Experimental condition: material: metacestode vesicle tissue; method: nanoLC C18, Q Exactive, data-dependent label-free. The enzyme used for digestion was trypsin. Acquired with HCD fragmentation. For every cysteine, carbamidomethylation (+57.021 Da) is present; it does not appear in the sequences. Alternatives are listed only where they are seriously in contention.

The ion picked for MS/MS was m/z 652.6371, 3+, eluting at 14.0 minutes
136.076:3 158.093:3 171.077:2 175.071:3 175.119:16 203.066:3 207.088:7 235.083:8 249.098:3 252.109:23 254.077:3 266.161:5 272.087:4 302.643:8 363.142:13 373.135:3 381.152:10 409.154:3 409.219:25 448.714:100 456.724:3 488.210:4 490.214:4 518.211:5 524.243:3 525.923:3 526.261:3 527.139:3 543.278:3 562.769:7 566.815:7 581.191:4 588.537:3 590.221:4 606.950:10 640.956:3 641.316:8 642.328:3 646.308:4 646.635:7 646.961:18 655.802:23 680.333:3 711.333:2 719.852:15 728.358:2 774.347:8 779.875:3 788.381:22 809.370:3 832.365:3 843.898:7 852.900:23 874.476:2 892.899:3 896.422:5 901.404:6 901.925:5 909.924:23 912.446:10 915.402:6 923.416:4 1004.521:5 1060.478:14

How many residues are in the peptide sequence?
Peptide length = 16 residues.

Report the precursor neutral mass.
By the relation M = (m/z − 1.00728) × 3, M is 1954.889 Da.

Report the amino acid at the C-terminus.
Arginine [R].

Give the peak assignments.
y1 175.119, y3 409.219, y4 524.243, y7 896.422, y7++ 448.714, y9++ 562.769, y11++ 655.802, y12++ 719.852, y13++ 788.381, y13+++ 525.923, y14++ 852.900, y15++ 909.924, y15+++ 606.950, b2 252.109, b3 381.152, b4 518.211, b5 646.308, b7 832.365, b9 1060.478, b13++ 774.347, y1-NH3 158.093, y12-NH3++ 711.333, y13-NH3++ 779.875, y14-H2O++ 843.898, y15-NH3++ 901.404, b2-NH3 235.083, b3-H2O 363.142, a4 490.214, parent-H2O+++ 646.635, parent-NH3+++ 646.961, internal DS-CO 175.071, internal DS 203.066, internal HK 266.161, internal DSRE 488.210, imm. Y 136.076, y13+++ iso1 526.261

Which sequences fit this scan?
HNEHKGEIDSREDAYR
Confidence: 99%